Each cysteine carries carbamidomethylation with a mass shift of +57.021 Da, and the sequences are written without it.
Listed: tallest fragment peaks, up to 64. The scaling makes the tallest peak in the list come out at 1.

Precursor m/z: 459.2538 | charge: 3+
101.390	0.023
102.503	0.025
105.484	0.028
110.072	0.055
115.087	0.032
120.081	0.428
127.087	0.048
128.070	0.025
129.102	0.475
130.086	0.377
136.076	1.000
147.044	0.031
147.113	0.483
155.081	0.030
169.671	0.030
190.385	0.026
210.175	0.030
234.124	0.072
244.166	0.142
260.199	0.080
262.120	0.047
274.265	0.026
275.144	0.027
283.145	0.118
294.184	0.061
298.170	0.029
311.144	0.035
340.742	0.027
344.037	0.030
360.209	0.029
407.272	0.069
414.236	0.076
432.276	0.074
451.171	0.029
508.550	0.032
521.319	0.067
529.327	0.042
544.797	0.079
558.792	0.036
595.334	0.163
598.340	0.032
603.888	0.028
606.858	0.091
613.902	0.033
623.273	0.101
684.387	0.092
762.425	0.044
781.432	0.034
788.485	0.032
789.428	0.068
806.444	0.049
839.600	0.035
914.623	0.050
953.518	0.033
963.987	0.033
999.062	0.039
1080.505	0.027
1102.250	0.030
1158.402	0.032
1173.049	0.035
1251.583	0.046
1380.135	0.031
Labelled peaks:
- y1+, 147.113
- y2+, 260.199
- y3+, 407.272
- y4+, 521.319
- y5+, 684.387
- y6+, 781.432
- y9++, 606.858
- b2+, 311.144
- b3++, 234.124
- b4+, 595.334
- b4++, 298.170
- b8++, 558.792
- y1-H2O+, 129.102
- y1-NH3+, 130.086
- y9-NH3++, 598.340
- a2+, 283.145
- int NF, 262.120
- int FRK, 432.276
- int FRKP, 529.327
- immonium F, 120.081
- immonium Y, 136.076
Hits:
  YFRKPYNFLK (firm)
PTMs: none | Monoisotopic mass: 1374.7448 Da | Bonds covered: 9 of 9 | Organism: Homo sapiens | Order not shown by the fragments: none

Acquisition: Organism: Homo sapiens. Digestion: trypsin. The fragmentation method was HCD.